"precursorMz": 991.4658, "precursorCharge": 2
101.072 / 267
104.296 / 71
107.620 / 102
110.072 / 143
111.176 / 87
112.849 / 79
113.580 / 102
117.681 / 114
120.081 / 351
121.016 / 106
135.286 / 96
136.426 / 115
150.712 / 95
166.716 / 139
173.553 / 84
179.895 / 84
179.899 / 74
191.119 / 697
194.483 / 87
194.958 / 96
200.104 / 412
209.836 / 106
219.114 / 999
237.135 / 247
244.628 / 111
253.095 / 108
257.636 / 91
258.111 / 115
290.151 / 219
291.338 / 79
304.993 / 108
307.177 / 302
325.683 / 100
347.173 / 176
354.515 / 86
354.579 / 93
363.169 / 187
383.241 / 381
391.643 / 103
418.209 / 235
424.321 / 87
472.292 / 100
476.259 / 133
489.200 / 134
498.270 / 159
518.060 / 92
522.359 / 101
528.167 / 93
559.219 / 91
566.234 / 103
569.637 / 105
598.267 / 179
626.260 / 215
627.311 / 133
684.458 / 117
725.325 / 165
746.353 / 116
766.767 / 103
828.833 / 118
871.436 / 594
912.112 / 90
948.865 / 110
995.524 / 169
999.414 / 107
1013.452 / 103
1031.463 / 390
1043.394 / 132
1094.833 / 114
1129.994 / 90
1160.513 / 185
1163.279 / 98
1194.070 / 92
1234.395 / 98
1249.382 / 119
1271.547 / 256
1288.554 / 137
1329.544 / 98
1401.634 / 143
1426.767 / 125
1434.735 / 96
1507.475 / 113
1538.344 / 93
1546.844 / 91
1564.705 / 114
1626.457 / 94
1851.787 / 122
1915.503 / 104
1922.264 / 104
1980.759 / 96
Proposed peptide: AFAQYLQQ(deam)C(cam)PFEDHVK (prob. 99%)
PTMs: deamidation on Q8 and carbamidomethylation on C9 | Formula: C90H128N22O27S | Intensity explained: 45% | From protein: Albumin (ALB, P02768) | Position in protein: 50-65 | Observed mass: 1980.917 Da | Order taken from the database: A1-F2, Y5-L6, P10-F11, H14-K16
Peak assignments:
Imm-Q: 101.072
Imm-H: 110.072
Imm-F: 120.081
a2: 191.119
b2: 219.114
b3: 290.151
internal-FAQ: 347.173
internal-AQY: 363.169
y3: 383.241
b4: 418.209
internal-PFED: 489.200
y4: 498.270
internal-PFEDH: 626.260
y5: 627.311
internal-PFEDHV: 725.325
y7: 871.436
y8-H2O: 1013.452
y8: 1031.463
y9: 1160.513
y10-NH3: 1271.547
y10: 1288.554
y12: 1564.705

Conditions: Source species: Homo sapiens. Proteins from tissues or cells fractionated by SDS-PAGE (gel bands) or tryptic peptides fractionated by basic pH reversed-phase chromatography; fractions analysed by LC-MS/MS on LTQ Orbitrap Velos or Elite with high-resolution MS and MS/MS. Experimental condition: clinical group: histologically normal; time: adult; material: heart; extract: basic reversed-phase peptide fractionation; method: basic reversed-phase fractionation, LTQ Orbitrap Velos; fraction: 12. MS2 fragmentation method: HCD.